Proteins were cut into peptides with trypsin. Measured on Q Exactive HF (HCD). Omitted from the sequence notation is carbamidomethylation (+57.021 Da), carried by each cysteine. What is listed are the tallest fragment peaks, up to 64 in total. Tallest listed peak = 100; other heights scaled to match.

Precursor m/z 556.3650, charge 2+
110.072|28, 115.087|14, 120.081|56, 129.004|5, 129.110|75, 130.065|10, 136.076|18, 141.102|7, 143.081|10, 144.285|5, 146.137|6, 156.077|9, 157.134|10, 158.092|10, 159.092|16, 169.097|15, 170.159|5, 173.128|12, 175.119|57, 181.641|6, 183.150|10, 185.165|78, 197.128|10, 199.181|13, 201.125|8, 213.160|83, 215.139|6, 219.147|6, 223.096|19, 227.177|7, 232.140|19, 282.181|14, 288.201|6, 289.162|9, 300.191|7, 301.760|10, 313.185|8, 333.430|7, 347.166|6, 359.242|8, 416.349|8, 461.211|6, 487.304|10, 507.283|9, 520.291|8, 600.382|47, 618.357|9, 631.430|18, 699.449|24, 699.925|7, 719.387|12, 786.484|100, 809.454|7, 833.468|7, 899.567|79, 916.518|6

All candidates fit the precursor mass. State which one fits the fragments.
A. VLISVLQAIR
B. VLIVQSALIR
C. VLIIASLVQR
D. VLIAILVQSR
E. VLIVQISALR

Answer: A (VLISVLQAIR). Matched b and y ion counts: 9 for A, 5 for B, 4 for C, 4 for D and 6 for E.

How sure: very strong
Interpreted peaks: y7+ at 786.484, b2+ at 213.160, y8+ at 899.567, a2+ at 185.165, y1+ at 175.119, y5+ at 600.382, y6+ at 699.449, internal ISV-H2O at 282.181, internal LI-CO at 199.181, internal IS-CO at 173.128, y4+ at 487.304, y1-NH3+ at 158.092, internal LQA at 313.185, y3+ at 359.242, internal IS at 201.125, internal ISV at 300.191, internal LI at 227.177, y2+ at 288.201